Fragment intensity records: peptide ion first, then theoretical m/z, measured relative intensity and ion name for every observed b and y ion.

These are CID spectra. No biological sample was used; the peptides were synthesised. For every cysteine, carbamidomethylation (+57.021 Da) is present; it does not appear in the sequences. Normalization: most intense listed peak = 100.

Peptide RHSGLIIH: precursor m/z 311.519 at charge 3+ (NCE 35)
156.077:100 "y1"
382.245:67 "y3"
294.167:61 "b2"
147.587:36 "b2^2"
191.103:33 "b3^2"
332.698:31 "b6^2"
495.329:30 "y4"
552.350:27 "y5"
276.156:25 "b5^2"
438.221:25 "b4"
269.161:24 "y2"
219.614:23 "b4^2"
389.240:21 "b7^2"
551.305:17 "b5"
320.195:16 "y6^2"
248.168:13 "y4^2"
664.389:8 "b6"
276.679:7 "y5^2"
381.199:4 "b3"
639.382:3 "y6"

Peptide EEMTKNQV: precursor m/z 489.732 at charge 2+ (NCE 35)
360.188:100 "y3"
589.330:92 "y5"
431.192:56 "b7^2"
720.371:56 "y6"
367.163:32 "b6^2"
259.092:28 "b2"
246.145:12 "y2"
390.133:12 "b3"
733.319:8 "b6"
861.377:8 "b7"
425.210:4 "y7^2"

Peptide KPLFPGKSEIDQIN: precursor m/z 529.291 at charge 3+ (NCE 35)
727.406:100 "b13^2"
670.864:43 "b12^2"
549.321:18 "b10^2"
486.307:7 "b4"
489.230:7 "y4"
246.145:5 "y2"
492.779:5 "b9^2"
606.835:5 "b11^2"

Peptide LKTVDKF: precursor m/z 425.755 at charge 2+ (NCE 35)
609.324:100 "y5"
242.186:31 "b2"
685.424:19 "b6"
294.181:15 "y2"
369.213:15 "y6^2"
557.329:15 "b5"
166.086:14 "y1"
343.234:14 "b3"
508.277:12 "y4"
409.208:9 "y3"
737.419:4 "y6"
442.302:1 "b4"

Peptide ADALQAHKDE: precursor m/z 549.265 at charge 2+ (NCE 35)
456.233:100 "y8^2"
475.738:35 "b9^2"
599.278:17 "y5"
528.241:16 "y4"
391.182:14 "y3"
727.337:14 "y6"
258.108:9 "b3"
707.347:9 "b7"
835.442:9 "b8"
371.193:6 "b4"
499.251:6 "b5"
513.746:6 "y9^2"
840.421:6 "y7"
263.087:5 "y2"
420.714:4 "y7^2"
187.071:2 "b2"
364.172:2 "y6^2"
911.458:2 "y8"
950.469:1 "b9"

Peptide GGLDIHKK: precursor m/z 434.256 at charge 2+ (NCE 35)
377.235:100 "y6^2"
640.378:95 "y5"
525.351:90 "y4"
721.399:90 "b7"
593.304:84 "b6"
412.267:82 "y3"
343.161:80 "b4"
405.745:56 "y7^2"
275.208:46 "y2"
147.113:44 "y1"
228.134:26 "b3"
320.692:26 "y5^2"
456.245:20 "b5"
263.179:8 "y4^2"
753.462:8 "y6"
297.156:5 "b6^2"
361.203:5 "b7^2"

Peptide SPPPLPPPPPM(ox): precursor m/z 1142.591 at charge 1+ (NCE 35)
651.317:100 "y6"
958.507:78 "y9"
457.212:47 "y4"
554.264:20 "y5"
360.159:8 "y3"
783.440:6 "b8"
686.387:5 "b7"
977.545:5 "b10"
589.334:4 "b6"
1055.559:4 "y10"
492.282:2 "b5"
764.401:2 "y7"
861.454:2 "y8"
880.493:2 "b9"

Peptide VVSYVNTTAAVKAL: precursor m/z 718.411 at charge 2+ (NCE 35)
888.515:100 "y9"
673.424:87 "y7"
987.583:87 "y10"
1237.679:46 "y12"
619.343:30 "y12^2"
548.308:27 "b5"
1105.589:27 "b11"
331.234:24 "y3"
652.864:24 "b13^2"
617.346:22 "b12^2"
1006.520:22 "b10"
286.176:19 "b3"
449.239:19 "b4"
774.472:19 "y8"
662.351:14 "b6"
1150.647:14 "y11"
668.877:11 "y13^2"
763.398:11 "b7"
572.377:8 "y6"
430.302:5 "y4"
494.295:5 "y10^2"
575.827:5 "y11^2"
1233.684:5 "b12"
501.340:3 "y5"
935.483:3 "b9"

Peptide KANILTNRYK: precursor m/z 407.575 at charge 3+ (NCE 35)
546.812:100 "y9^2"
511.293:38 "y8^2"
681.368:31 "y5"
537.806:27 "b9^2"
427.266:19 "b4"
580.320:15 "y4"
341.188:12 "y5^2"
397.730:8 "y6^2"
454.272:4 "y7^2"
540.350:4 "b5"

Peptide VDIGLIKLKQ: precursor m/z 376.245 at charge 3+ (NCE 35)
514.329:100 "y9^2"
456.816:90 "y8^2"
400.274:23 "y7^2"
215.103:15 "b2"
147.076:3 "y1"
516.350:3 "y4"
629.434:2 "y5"
799.540:2 "y7"
388.255:1 "y3"
498.292:1 "b5"

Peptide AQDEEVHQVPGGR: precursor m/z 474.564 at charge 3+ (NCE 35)
611.794:100 "y11^2"
469.204:12 "b8^2"
386.215:11 "y4"
613.342:10 "y6"
200.103:8 "b2"
554.281:8 "y10^2"
518.738:7 "b9^2"
425.238:4 "y8^2"
193.611:2 "y4^2"
315.130:2 "b3"
375.704:2 "y7^2"
675.823:2 "y12^2"
405.175:1 "b7^2"
444.173:1 "b4"
489.759:1 "y9^2"
573.215:1 "b5"